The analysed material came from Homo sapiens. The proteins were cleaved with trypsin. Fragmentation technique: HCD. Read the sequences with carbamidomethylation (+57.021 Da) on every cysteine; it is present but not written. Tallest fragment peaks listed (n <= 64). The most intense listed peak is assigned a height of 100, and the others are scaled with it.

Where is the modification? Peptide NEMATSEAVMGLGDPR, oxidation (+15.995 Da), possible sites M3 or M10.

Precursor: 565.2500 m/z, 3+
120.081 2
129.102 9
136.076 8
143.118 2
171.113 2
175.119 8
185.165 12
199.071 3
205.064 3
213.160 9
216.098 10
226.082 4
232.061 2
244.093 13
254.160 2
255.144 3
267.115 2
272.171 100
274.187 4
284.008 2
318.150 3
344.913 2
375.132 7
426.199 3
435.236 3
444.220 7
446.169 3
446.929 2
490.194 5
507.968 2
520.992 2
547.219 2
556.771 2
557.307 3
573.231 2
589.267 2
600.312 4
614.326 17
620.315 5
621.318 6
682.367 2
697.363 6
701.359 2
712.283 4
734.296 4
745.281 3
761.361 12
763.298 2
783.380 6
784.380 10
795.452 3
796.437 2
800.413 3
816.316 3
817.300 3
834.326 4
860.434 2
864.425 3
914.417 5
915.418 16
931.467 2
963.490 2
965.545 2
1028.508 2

The modification is placed on M10, which gives NEMATSEAVM(ox)GLGDPR. Judged by b3 at 375.132, y7 at 761.361 and b8 at 834.326, the fit is to M10 and not to M3.

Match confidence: 0.90
Fragment annotation: {"internal AV-CO": 143.12, "internal AV": 171.11, "y1": 175.12, "internal M(ox)G": 205.06, "a2": 216.10, "b2-H2O": 226.08, "b2": 244.09, "y2-H2O": 254.16, "y2-NH3": 255.14, "y2": 272.17, "internal AVM(ox)": 318.15, "b3": 375.13, "y4": 444.22, "b4": 446.17, "b5": 547.22, "y5": 557.31, "y6": 614.33, "y7-CH4SO": 697.36, "b7-H2O": 745.28, "y7": 761.36, "b7": 763.30, "y8-CH4SO": 796.44, "b8-H2O": 816.32, "b8-NH3": 817.30, "b8": 834.33, "y8": 860.43, "y9": 931.47}